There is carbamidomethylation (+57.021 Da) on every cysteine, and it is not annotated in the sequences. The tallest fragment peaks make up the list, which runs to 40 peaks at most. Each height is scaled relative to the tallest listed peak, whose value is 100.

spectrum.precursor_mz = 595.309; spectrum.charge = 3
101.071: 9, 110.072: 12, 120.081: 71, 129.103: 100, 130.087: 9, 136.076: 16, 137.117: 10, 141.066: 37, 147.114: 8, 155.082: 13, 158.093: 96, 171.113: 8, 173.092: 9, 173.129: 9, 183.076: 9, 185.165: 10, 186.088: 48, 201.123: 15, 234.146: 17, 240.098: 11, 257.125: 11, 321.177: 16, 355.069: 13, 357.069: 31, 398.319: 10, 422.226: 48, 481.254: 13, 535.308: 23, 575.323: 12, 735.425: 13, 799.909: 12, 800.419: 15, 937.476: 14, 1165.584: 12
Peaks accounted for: 129.103: y1-H2O+, 158.093: a2+, 120.081: imm(F), 186.088: b2+, 422.226: y4+, 535.308: y5+, 234.146: y2+, 321.177: y3+, 201.123: internal SL, 937.476: y9+, 735.425: y7+, 1165.584: y11+, 799.909: y15++, 257.125: b3+, 240.098: b3-NH3+, 173.129: internal SL-CO, 130.087: y1-NH3+, 147.114: y1+
Best candidate: NAASFKEVSDSLLTSSK
Match confidence: 0.99
Mods: none | Calculated mass: 1782.9000 Da | Bonds covered: 10 of 16 | From protein: Perilipin-2 (PLIN2, Q99541) | Order taken from the database: N1-A2, S4-K6, E7-V8, S9-D10, S11-L12

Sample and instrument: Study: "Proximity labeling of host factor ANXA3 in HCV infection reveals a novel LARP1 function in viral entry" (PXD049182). The sample: organism: Homo sapiens; hepatitis C virus; strain: Huh7.5; material: cell lysate streptavidin pull-down; extract: biotinylated proteins, streptavidin enrichment, in-gel trypsin digest. Enzymatic digestion was performed using trypsin. Mass spectrometer: Q Exactive. Fragmentation method: HCD.